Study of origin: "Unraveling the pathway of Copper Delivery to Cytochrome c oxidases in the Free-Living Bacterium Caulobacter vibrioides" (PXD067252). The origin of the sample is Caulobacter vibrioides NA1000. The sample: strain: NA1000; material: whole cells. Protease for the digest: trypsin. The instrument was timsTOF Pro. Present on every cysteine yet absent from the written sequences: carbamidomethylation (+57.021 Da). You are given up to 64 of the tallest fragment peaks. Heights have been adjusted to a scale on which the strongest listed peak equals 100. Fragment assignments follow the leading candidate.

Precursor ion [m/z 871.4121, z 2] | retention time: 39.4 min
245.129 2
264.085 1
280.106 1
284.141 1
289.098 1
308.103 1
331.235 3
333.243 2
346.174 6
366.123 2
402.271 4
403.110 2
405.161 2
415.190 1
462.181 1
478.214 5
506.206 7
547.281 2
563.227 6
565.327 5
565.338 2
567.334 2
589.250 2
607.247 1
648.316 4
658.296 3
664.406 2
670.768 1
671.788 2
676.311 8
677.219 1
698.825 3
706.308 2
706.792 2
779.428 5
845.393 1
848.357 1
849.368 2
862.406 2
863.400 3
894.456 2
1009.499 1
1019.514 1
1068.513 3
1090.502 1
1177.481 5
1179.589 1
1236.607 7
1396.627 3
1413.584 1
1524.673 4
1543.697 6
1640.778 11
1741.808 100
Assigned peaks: y3 = 331.235, b3 = 346.174, y4 = 402.271, internal-GDDD = 403.110, internal-PFC = 405.161, internal-PFCG = 462.181, a4 = 478.214, b4 = 506.206, b5 = 563.227, y5 = 565.338, a6 = 648.316, b6-18 = 658.296, y6 = 664.406, b6 = 676.311, y13^2 = 698.825, y7 = 779.428, b8 = 848.357, p-18^2 = 862.406, y8 = 894.456, y9 = 1009.499, b11 = 1177.481, y11 = 1179.589, y12 = 1236.607, y13 = 1396.627, b14 = 1524.673, y14 = 1543.697, y15 = 1640.778, p = 1741.808
Proposed peptide: TPFCGLGDDDVYALAK
Estimated confidence: 99%
Mods: only the fixed ones; Chemical formula: C77H116N18O26S; Precursor error: +3.9 ppm; Matched intensity: 83%; Taxon: Caulobacter vibrioides; Precursor neutral mass: 1740.810 Da; Order not shown by the fragments: A15-K16